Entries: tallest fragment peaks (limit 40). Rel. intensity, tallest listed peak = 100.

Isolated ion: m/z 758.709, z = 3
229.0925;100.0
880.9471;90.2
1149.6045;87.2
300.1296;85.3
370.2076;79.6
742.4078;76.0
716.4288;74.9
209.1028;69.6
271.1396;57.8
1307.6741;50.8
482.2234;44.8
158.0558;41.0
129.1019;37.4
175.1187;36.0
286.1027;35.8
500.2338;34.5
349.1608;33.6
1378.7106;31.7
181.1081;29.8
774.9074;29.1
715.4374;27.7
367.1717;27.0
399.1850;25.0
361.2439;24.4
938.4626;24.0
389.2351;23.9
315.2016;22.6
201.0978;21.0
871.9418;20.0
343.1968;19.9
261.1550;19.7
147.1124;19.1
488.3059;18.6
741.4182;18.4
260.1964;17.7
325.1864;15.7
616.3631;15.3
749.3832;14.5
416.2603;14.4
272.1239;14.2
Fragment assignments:
147.1124	y1 +K
261.1550	y3 +GG
774.9074	y15^2
880.9471	y17^2 +PD
938.4626	y18^2 +D
158.0558	b2 +(carb)-GG
229.0925	b3 +A
300.1296	b4 +A
129.1019	y1-H2O
871.9418	y17-H2O^2
201.0978	a3
What it could be:
- (carb)-GGAAVDPDSGLEHSAHVLEKGGK (high, 90%)
Share of listed intensity explained: 32% | Bond coverage: 8 of 22 | Protein's organism: Homo sapiens | Measured neutral mass: 2273.105 Da

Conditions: organism=Homo sapiens. Recorded for this sample: clinical group: histologically normal; time: fetal; material: testis; extract: basic reversed-phase peptide fractionation; method: basic reversed-phase fractionation, LTQ Orbitrap Elite; fraction: 28. Digestion of the proteins employed trypsin. The experiment used HCD for fragmentation.